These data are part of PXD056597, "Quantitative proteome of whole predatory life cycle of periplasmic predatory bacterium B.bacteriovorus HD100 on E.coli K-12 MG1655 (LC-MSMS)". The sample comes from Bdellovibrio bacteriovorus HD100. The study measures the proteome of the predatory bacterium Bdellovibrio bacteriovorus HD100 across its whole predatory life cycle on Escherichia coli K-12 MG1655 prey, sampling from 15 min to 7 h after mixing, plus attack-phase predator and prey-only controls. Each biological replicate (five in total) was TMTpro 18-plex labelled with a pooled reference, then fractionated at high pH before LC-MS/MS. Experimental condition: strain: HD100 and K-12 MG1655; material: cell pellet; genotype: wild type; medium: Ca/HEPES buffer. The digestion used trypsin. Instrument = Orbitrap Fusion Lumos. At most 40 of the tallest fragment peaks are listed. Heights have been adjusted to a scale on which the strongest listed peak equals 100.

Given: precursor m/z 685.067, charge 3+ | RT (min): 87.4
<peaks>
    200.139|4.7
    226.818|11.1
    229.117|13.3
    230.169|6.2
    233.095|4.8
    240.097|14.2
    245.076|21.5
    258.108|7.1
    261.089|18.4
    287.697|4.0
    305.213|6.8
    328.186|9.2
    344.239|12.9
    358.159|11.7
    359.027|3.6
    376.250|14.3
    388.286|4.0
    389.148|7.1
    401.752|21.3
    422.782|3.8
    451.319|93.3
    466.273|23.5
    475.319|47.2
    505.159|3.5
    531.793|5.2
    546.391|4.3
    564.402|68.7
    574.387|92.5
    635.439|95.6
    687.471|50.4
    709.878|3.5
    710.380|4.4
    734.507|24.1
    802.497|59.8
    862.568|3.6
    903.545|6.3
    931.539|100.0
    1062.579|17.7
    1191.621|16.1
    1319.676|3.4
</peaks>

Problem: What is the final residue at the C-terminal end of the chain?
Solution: K (lysine).

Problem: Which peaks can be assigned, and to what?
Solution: y1 +K(+304.21) (451.319), y2 +L (564.402), y3 +A (635.439), y4 +V (734.507), y5 +Q (862.568), b1 +(+304.21)-A (376.250), b2 +V (475.319), b3 +V (574.387), b4 +L (687.471), b5 +D (802.497), b6 +E (931.539), b7 +M (1062.579), b8 +E (1191.621), b9 +Q (1319.676), a3 (546.391), a6 (903.545), internal LD (229.117), internal EM-CO (233.095), internal EQ-H2O (240.097), internal DE (245.076), internal EQ (258.108), internal EM (261.089), internal VLD (328.186), internal LDE (358.159), internal MEQ (389.148), internal DEME (505.159), intact tag (305.213)

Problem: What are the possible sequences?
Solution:
1. (+304.21)-AVVLDEMEQVALK(+304.21) (99%)

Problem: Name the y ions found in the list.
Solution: y1, y2, y3, y4 and y5.